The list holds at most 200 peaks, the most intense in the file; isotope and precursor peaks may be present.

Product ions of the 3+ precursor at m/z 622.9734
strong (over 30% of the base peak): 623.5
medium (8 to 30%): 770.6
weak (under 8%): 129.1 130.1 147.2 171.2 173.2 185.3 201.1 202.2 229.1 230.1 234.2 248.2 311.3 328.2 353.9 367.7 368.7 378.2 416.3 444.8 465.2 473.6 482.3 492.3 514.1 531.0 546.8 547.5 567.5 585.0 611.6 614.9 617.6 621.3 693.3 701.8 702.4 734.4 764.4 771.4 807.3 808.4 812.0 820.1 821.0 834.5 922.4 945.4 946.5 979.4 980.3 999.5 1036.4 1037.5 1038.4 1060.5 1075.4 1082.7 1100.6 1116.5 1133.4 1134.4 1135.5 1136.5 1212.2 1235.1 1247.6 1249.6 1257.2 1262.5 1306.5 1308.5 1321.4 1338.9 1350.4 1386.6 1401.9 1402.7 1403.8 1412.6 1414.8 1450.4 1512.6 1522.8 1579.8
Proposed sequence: DLVHRLPGGN(deam)NSNNSGSK 0.95
Mods: deamidation on N10 | Share of listed intensity explained: 31% | Cleavages seen: 14 of 17 | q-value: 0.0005 | Protein's organism: Mus musculus | Neutral mass: 1865.898 Da | Residues the ladder does not order: R5-L6, S12-N13, S15-G16
Interpreted peaks: 129.1: y1-H2O; 147.2: y1; 201.1: a2; 229.1: b2; 234.2: y2; 328.2: b3; 367.7: b6^2; 378.2: y4; 416.3: b7^2; 444.8: b8^2; 465.2: b4; 473.6: b9^2; 492.3: y5; 514.1: y15^3; 531.0: b10^2; 567.5: y12^2; 585.0: y17^3; 614.9: y13-H2O^2; 693.3: y7; 701.8: y14^2; 734.4: b6; 770.6: y15^2; 807.3: y8; 808.4: y8 isotope; 820.1: y16^2; 922.4: y9; 945.4: b9; 979.4: y10; 1036.4: y11; 1060.5: b10; 1133.4: y12; 1402.7: y14; 1403.8: y14 isotope

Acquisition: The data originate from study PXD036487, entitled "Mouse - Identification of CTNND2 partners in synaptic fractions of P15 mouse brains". Material from Mus musculus was analysed. Experimental condition: strain: Swiss; material: brain synaptic membrane fraction; time: postnatal day 15. The digest was prepared with trypsin. For these measurements the instrument was Orbitrap Fusion and fragmentation was done by HCD. The fragment scans are low resolution (about ±0.5 m/z).